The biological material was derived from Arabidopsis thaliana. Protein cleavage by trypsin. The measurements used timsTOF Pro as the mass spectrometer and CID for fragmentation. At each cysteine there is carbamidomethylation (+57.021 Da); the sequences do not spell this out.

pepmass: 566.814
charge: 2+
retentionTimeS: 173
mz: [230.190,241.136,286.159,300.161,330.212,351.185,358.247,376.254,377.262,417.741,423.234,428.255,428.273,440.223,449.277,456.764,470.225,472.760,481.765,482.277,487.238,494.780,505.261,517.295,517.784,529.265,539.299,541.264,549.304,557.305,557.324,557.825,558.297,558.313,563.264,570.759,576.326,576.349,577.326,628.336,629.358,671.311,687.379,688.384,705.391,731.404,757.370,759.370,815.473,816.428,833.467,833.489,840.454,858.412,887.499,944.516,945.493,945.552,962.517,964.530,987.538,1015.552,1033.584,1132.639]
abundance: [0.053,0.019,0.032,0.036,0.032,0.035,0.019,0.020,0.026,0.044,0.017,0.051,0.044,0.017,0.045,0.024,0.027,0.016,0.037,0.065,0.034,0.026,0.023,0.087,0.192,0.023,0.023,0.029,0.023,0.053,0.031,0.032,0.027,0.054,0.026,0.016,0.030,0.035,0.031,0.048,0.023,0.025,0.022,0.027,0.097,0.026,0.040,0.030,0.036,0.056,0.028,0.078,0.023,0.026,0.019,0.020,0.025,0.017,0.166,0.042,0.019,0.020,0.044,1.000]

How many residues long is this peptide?
10 residues long.

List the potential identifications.
VAEKEAETKK, 99%

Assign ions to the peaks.
b_3 = 300.16; y_3-H2O = 358.25; y_3 = 376.25; b_4 = 428.26; y_8-H2O^2 = 472.76; y_8^2 = 481.77; precursor-NH3^2 = 558.30; y_5 = 576.33; b_6 = 628.34; y_6-H2O = 687.38; y_6 = 705.39; b_7 = 757.37; y_7-H2O = 815.47; y_7 = 833.47; b_8 = 858.41; y_8-H2O = 944.52; y_8-NH3 = 945.49; y_8 = 962.52; y_9-H2O = 1015.55

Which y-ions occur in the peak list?
y3, y5, y6, y7 and y8.

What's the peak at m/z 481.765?
m/z 481.765 represents y_8^2, namely the last 8 residues (EKEAETKK), charge 2+.